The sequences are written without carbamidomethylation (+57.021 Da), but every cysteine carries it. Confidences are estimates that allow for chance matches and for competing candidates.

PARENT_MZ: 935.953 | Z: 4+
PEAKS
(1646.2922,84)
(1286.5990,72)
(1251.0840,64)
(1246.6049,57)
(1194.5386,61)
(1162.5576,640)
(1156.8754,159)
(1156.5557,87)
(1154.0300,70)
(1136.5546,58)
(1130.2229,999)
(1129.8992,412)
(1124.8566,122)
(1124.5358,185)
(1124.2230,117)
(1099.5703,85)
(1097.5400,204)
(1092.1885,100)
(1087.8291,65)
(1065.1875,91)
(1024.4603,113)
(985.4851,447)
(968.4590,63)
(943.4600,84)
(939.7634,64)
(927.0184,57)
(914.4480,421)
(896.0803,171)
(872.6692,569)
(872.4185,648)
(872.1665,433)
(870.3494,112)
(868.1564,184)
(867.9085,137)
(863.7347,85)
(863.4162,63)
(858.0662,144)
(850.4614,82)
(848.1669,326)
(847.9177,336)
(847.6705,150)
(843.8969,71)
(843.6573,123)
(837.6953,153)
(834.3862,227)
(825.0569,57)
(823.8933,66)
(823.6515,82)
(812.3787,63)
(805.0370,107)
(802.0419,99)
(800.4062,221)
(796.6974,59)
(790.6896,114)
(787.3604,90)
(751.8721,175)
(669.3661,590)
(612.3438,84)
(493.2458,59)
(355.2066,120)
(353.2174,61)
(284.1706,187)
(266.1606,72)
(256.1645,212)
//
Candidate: unassigned
Measured neutral mass: 3739.783 Da

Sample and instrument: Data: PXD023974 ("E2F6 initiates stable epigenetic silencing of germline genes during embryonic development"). Sampled organism(s): Mus musculus. Experimental condition: strain: E14TG2a embryonic stem cells; material: nuclear extract; genotype: control (no tagged E2F6); treatment: anti-HA immunoprecipitation. Source instrument: Q Exactive Plus.